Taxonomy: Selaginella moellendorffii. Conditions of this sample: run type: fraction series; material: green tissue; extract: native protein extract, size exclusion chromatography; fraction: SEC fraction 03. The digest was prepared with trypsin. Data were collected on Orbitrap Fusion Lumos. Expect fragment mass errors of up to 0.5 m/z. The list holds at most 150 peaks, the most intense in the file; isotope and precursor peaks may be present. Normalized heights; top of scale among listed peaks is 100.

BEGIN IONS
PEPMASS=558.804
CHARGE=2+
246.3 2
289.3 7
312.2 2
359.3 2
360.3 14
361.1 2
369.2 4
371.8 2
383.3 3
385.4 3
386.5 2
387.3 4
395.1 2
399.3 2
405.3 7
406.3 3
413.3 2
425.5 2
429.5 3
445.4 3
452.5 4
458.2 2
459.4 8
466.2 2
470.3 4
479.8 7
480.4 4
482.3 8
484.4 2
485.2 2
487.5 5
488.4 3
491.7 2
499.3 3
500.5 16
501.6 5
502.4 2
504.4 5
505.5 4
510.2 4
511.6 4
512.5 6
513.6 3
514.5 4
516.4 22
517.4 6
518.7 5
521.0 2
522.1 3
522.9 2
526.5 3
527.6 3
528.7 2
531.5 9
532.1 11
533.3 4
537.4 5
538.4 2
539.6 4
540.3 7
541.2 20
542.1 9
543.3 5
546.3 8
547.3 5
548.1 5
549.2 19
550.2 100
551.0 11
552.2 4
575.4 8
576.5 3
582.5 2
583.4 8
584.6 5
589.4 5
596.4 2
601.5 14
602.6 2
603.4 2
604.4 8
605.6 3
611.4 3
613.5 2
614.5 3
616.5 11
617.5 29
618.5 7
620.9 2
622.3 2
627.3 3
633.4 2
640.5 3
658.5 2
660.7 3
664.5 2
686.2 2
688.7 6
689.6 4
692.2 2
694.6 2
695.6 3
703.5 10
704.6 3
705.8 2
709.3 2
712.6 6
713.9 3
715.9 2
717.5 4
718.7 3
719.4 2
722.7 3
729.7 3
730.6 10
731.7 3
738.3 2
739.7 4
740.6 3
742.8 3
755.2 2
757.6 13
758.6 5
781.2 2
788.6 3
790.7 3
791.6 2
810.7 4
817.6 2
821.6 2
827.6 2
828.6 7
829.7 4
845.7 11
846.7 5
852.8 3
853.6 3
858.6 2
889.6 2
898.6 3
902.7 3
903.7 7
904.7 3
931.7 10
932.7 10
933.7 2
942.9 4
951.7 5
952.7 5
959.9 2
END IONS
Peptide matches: {"GTLDLTGVANR": "99%"}
Modified residues: none
Molecular formula: C46H81N15O17
Theoretical neutral mass: 1115.5935 Da
From protein: Ribosomal protein S12 (SELMODRAFT_77819, D8QSD4)
Position in protein: 88-98
Precursor neutral mass: 1115.593 Da
Order taken from the database: G1-L3, N10-R11
Matched peaks: 289.3 y(2) +NR, 360.3 y(3) +A, 459.4 y(4) +V, 516.4 y(5) +G, 617.5 y(6) +T, 730.6 y(7) +L, 845.7 y(8) +D, 387.3 b(4), 500.5 b(5) +L, 601.5 b(6) +T, 658.5 b(7) +G, 757.6 b(8) +V, 827.6 y(8)-18, 482.3 b(5)-18, 583.4 b(6)-18, 359.3 a(4), 550.2 prec-18^2, 361.1 y(3) isotope, 501.6 b(5) isotope, 517.4 y(5) isotope, 602.6 b(6) isotope, 618.5 y(6) isotope, 731.7 y(7) isotope, 758.6 b(8) isotope, 846.7 y(8) isotope